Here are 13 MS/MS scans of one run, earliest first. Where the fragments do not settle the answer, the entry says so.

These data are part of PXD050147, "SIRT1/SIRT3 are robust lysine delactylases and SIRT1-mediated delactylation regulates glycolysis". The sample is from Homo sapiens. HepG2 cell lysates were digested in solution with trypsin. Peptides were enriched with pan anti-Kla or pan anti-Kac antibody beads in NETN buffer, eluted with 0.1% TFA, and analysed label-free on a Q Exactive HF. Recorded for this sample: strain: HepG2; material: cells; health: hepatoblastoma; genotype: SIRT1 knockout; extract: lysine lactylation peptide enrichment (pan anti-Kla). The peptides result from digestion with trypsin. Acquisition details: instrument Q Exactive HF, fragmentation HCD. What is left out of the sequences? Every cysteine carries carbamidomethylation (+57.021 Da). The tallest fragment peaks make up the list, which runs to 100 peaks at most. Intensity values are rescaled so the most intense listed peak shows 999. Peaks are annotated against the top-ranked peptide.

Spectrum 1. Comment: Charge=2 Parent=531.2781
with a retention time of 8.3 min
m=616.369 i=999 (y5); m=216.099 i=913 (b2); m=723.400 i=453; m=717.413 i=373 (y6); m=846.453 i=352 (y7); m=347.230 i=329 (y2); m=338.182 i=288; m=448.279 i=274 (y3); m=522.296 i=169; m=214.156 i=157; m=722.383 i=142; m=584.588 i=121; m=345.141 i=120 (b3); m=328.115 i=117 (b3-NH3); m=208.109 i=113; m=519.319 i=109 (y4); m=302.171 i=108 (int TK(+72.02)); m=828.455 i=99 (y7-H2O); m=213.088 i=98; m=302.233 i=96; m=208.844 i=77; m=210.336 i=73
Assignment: SQETPATK(+72.02)K
How sure: more likely than not

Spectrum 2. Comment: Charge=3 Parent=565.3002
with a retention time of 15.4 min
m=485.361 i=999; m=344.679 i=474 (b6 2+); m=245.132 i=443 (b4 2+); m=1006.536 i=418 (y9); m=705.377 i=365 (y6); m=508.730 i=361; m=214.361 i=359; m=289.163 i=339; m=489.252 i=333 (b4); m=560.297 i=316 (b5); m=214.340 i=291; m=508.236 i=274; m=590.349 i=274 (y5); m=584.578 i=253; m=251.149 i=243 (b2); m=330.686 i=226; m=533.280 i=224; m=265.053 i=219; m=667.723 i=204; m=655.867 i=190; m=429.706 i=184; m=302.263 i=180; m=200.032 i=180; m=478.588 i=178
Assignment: HLTHAQSTLDAK(+72.02)ATK
How sure: less likely

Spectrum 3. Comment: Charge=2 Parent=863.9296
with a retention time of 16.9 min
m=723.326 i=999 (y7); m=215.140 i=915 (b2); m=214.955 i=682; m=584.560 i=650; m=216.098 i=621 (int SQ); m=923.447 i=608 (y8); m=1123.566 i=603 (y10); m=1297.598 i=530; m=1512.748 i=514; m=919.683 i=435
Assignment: TISQSSSLK(+72.02)SSSNSNK
How sure: about even

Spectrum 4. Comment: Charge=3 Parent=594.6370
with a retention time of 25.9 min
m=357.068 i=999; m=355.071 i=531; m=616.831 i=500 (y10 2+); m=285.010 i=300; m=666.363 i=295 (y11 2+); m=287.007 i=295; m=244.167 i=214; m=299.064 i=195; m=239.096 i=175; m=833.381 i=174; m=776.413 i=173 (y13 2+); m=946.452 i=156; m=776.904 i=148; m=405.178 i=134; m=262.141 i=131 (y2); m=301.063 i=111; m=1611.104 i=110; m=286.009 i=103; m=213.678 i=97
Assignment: ETGYVVERPSTTK(+72.02)DK
How sure: less likely

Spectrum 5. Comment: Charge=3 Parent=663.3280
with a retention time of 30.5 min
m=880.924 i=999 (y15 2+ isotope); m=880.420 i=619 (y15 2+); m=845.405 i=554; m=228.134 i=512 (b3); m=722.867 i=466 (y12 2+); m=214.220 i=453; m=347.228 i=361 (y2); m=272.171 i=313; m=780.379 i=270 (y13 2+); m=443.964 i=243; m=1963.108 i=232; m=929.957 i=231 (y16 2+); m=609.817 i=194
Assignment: GAVAEDGDELRTEPEAK(+72.02)K picked at isotope +1
How sure: less likely

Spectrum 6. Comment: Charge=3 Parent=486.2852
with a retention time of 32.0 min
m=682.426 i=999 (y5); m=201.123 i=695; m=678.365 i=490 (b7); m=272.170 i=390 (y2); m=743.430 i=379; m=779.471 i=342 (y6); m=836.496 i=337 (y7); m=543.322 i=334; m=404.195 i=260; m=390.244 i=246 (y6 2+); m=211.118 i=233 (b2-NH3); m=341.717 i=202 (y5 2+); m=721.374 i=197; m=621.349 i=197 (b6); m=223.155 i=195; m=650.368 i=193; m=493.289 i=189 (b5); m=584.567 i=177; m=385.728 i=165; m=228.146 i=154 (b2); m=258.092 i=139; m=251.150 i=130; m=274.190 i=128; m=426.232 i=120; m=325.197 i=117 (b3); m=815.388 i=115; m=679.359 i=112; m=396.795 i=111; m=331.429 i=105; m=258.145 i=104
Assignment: ARPPAQGPPK(+72.02)IPR
How sure: highly likely
Intensity explained: 52%
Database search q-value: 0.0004
Residues whose order the peaks leave open: A1-R2, P4-A5, P9-I11, P12-R13

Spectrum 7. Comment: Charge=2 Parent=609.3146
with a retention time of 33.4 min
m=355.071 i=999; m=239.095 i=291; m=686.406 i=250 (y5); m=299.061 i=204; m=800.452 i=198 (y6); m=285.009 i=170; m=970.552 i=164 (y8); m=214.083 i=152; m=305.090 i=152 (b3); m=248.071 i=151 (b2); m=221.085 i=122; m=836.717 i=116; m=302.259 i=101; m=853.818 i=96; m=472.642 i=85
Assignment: SCGLNPK(+72.02)LEK
How sure: less likely

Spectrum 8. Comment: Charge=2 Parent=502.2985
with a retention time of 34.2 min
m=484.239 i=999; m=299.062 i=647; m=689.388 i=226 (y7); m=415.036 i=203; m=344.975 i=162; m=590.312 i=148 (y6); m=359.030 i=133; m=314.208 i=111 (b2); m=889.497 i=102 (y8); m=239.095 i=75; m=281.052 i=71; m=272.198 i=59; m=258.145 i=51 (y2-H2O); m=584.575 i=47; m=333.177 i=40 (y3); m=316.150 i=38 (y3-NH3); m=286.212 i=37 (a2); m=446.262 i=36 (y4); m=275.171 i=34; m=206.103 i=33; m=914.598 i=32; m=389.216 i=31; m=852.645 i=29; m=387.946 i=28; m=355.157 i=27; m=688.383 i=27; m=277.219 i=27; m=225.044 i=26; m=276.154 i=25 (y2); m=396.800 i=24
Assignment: IK(+72.02)VSGLGEK picked at isotope +1
How sure: highly likely
Intensity explained: 23%
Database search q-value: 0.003
Residues whose order the peaks leave open: S4-G5, E8-K9

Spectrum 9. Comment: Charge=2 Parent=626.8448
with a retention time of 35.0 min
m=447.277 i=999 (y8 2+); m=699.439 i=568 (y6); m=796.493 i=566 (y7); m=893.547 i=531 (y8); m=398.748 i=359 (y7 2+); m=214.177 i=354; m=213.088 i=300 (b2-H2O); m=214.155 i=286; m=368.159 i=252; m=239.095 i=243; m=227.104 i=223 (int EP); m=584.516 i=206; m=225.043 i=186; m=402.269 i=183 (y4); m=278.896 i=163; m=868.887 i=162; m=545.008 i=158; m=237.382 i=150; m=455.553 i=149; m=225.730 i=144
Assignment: ETEPPPK(+72.02)AALK
How sure: about even

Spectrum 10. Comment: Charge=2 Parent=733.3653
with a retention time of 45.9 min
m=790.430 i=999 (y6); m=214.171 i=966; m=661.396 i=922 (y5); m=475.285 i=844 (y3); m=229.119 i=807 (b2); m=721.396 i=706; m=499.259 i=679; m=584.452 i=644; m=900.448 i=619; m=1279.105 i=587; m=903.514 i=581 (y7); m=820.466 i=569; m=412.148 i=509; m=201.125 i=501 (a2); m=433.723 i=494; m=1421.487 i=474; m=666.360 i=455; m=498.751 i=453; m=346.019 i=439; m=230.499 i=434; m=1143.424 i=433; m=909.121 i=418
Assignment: LDSSCLESVK(+72.02)QK
How sure: less likely

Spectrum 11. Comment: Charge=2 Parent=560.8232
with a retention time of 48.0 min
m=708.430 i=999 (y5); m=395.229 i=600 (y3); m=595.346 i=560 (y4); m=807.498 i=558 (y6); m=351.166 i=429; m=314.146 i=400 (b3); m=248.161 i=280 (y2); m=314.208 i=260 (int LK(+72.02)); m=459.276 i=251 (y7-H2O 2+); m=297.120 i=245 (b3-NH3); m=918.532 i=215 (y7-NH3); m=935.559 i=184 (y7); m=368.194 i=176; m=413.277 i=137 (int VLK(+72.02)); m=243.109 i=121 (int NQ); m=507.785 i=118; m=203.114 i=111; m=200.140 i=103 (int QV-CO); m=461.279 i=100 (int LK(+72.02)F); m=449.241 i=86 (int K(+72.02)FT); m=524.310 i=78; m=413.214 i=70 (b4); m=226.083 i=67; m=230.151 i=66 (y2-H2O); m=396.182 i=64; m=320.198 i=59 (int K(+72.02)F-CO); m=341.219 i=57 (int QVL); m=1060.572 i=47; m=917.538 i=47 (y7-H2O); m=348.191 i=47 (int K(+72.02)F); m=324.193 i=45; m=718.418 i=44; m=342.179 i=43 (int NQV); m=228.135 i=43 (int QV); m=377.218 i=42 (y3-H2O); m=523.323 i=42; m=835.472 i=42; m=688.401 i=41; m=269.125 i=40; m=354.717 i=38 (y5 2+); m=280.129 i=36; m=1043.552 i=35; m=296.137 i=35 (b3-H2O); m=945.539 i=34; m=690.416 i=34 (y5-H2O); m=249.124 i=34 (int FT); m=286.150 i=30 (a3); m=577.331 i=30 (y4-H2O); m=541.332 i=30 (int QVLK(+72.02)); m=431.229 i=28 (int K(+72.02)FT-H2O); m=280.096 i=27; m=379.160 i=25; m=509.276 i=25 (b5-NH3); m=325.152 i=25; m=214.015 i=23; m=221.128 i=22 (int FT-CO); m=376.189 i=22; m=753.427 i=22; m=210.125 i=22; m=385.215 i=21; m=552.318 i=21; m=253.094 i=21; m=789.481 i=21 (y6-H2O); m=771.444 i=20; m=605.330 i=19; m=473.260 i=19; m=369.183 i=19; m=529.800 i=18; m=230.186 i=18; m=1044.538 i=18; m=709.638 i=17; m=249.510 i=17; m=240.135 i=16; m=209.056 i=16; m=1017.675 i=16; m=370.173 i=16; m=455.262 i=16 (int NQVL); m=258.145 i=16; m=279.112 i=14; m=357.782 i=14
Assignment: ANQVLK(+72.02)FTK
How sure: more likely than not

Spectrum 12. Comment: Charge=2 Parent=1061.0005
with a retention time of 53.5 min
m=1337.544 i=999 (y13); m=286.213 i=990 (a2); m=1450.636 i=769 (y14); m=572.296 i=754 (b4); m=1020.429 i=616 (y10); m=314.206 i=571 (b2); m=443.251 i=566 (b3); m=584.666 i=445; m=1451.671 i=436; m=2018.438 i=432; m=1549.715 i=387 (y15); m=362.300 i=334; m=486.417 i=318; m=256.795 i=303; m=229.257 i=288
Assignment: K(+72.02)LEEVLSTEGAEENGNSDK
How sure: about even

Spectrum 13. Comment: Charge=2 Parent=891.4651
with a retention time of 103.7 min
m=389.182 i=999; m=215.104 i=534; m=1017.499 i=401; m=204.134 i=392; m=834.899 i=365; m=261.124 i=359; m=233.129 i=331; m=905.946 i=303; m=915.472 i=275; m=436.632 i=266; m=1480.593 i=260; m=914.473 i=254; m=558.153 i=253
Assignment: no reliable match